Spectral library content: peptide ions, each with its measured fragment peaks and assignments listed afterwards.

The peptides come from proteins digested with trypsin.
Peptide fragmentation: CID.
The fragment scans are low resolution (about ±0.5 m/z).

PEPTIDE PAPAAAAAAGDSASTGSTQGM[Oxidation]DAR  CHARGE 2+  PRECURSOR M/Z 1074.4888
- 408.25 [20] (b5)
- 409.20 [10]
- 453.19 [12]
- 479.27 [16] (b6)
- 524.38 [14]
- 550.31 [19] (b7)
- 565.41 [9]
- 621.28 [28] (b8)
- 622.39 [11] (b8 iso1)
- 692.42 [23] (b9)
- 693.40 [30] (y6)
- 696.38 [11]
- 697.42 [12]
- 749.44 [9] (b10)
- 794.27 [9] (y7)
- 818.45 [9]
- 864.51 [30] (b11)
- 865.36 [20] (b11 iso1)
- 866.34 [11]
- 881.40 [15] (y8)
- 938.41 [31] (y9)
- 939.53 [16] (y9 iso1)
- 941.26 [9]
- 982.17 [20]
- 991.10 [93]
- 1091.44 [12] (b14-H2O)
- 1110.65 [12]
- 1126.53 [28] (y11)
- 1127.48 [41]
- 1128.55 [15]
- 1197.72 [20]
- 1220.63 [9]
- 1221.63 [10]
- 1250.52 [9]
- 1284.54 [38] (y13)
- 1285.54 [57]
- 1286.57 [26]
- 1392.56 [15]
- 1393.58 [18]
- 1399.61 [11] (y14)
- 1400.50 [23]
- 1401.55 [11]
- 1438.50 [10]
- 1456.59 [56] (y15)
- 1457.51 [100]
- 1458.51 [41]
- 1459.62 [10]
- 1464.63 [12]
- 1527.58 [36] (y16)
- 1528.64 [40] (y16 iso1)
- 1529.61 [31]
- 1535.70 [10]
- 1584.80 [10]
- 1585.87 [9]
- 1598.65 [25] (y17)
- 1599.67 [41]
- 1600.57 [21]
- 1670.70 [38]
- 1671.83 [16]
- 1672.80 [9]
- 1741.80 [11]
- 1812.87 [15]
- 1904.42 [13]
- 1905.63 [9]
P(correct): 99%